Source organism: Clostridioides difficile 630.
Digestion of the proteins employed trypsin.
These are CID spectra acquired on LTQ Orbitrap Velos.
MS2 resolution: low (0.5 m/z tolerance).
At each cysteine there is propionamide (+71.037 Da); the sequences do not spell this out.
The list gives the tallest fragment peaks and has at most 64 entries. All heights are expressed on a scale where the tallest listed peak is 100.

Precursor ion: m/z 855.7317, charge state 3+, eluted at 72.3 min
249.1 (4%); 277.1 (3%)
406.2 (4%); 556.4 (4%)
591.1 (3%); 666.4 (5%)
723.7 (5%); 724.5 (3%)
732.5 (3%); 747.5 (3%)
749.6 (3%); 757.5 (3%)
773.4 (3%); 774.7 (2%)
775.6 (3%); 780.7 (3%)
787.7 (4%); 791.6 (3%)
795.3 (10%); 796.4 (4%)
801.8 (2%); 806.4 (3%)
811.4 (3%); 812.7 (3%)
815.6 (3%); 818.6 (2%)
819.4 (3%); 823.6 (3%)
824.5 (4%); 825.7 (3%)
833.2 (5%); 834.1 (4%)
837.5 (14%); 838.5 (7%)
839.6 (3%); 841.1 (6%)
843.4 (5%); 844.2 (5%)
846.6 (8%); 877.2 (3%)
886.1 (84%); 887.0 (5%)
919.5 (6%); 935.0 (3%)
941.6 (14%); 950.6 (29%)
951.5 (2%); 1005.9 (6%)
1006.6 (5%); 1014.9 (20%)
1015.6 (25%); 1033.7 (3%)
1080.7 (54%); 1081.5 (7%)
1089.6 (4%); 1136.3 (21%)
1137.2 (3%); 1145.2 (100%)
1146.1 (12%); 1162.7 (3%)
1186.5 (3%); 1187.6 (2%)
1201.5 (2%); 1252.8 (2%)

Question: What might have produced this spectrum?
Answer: YIEMEEPNLDDNISDVDRLER - confident, 99%

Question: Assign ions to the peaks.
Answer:
249.1  a2
277.1  b2
406.2  b3
795.3  b6
796.4  b6 iso1
837.5  y14^2+
886.1  y15^2+
941.6  y16-H2O^2+
950.6  y16^2+
1014.9  y17^2+
1080.7  y18^2+
1136.3  y19-H2O^2+ or y19-NH3^2+
1145.2  y19^2+
1201.5  y20^2+

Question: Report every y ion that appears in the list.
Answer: y14, y15, y16, y17, y18, y19 and y20.